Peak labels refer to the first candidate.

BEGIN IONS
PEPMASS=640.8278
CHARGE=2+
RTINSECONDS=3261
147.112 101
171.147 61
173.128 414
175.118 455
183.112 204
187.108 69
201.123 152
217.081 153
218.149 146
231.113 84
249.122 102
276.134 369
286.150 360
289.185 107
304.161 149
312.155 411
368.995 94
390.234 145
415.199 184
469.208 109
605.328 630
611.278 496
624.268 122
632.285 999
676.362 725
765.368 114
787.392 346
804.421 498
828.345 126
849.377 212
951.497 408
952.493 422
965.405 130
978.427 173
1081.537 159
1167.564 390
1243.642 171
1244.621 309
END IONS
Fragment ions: 147.112 -> y1 +K, 218.149 -> y2 +A, 289.185 -> y3 +A, 390.234 -> y4 +T, 605.328 -> y6 +SQ, 676.362 -> y7 +A, 804.421 -> y8 +Q, 951.497 -> y9 +F, 1167.564 -> y11 +SE, 201.123 -> b2 +IS, 787.392 -> y8-NH3, 183.112 -> b2-H2O, 312.155 -> b3-H2O, 173.128 -> a2, 217.081 -> internal SE, 276.134 -> internal FQ, 952.493 -> y9 13C
Suggested sequence: ISEFQASQTAAK (confidence 0.99)
Chemical formula: C55H89N15O20; Theoretical neutral mass: 1279.6408 Da; Precursor error: +0.2 ppm; Backbone bonds with an ion: 10 of 11; Organism: Bdellovibrio bacteriovorus; Precursor neutral mass: 1279.641 Da

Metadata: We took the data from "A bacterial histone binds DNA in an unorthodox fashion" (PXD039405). The protein sample was treated with trypsin for digestion. Note that fragmentation was by HCD.